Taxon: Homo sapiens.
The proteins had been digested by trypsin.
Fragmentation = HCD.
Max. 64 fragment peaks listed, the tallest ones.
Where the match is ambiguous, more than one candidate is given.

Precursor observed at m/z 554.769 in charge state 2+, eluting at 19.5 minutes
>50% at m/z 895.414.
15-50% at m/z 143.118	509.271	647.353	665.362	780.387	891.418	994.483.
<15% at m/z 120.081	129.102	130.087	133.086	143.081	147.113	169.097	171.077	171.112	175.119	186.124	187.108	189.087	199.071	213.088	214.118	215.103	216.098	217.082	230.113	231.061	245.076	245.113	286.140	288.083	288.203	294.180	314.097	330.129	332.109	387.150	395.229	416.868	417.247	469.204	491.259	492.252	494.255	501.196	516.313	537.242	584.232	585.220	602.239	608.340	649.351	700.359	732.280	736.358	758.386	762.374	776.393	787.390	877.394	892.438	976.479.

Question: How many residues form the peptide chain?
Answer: Length: 10 residues.

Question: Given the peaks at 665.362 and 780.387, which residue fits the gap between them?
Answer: The spacing of 115.025 matches aspartate (D), whose residue mass is 115.027.

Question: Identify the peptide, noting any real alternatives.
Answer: {"[+43.0058]-AVDDGVNTFK": "99%"}

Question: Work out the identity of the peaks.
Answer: 120.081 is imm(F) | 129.102 is y(1)-18 | 130.087 is y(1)-17 | 147.113 is y(1) | 186.124 is a(2) | 187.108 is internal VD-28 | 214.118 is b(2) | 215.103 is internal VD | 216.098 is internal NT | 231.061 is internal DD | 288.083 is internal DDG | 294.180 is y(2) | 330.129 is internal VDD | 387.150 is internal VDDG | 395.229 is y(3) | 491.259 is y(4)-18 | 501.196 is b(5) | 509.271 is y(4) | 608.340 is y(5) | 647.353 is y(6)-18 | 665.362 is y(6) | 762.374 is y(7)-18 | 780.387 is y(7) | 895.414 is y(8) | 976.479 is y(9)-18 | 994.483 is y(9)

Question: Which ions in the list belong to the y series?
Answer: y1, y2, y3, y4, y5, y6, y7, y8 and y9.

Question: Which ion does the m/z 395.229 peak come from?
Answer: mz=395.229; ion=y(3); description=the last 3 residues (TFK), charge 1+

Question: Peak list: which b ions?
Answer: b2 and b5.